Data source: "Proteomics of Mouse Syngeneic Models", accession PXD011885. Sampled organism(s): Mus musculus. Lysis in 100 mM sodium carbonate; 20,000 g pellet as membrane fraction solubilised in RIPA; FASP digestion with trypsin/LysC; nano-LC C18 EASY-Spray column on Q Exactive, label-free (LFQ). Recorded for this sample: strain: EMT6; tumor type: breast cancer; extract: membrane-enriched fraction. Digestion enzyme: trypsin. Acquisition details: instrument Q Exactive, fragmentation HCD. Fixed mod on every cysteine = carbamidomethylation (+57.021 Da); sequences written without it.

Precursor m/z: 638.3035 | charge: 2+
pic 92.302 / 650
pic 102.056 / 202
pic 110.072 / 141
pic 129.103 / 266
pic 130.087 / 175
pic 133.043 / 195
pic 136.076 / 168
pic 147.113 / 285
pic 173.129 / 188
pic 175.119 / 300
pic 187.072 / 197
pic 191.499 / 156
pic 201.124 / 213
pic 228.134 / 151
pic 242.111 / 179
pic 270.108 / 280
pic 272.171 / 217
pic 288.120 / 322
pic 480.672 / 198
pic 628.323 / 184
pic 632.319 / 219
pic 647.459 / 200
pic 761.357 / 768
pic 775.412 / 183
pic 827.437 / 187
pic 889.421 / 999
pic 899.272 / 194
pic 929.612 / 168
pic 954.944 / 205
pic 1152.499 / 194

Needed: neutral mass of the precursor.
Neutral mass: 1274.592 Da; formula: (m/z − 1.00728) × 2.

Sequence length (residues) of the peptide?
Length: 11 residues.

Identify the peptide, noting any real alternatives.
GETVQEICSPR
Est. probability: 99%
Next best: nothing close

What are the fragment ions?
102.056 -> imm E; 133.043 -> imm C(cam); 173.129 -> internal-TV-CO; 175.119 -> y1; 187.072 -> b2; 201.124 -> internal-TV; 228.134 -> internal-VQ; 270.108 -> b3-H2O; 272.171 -> y2; 288.120 -> b3; 632.319 -> y5; 761.357 -> y6; 889.421 -> y7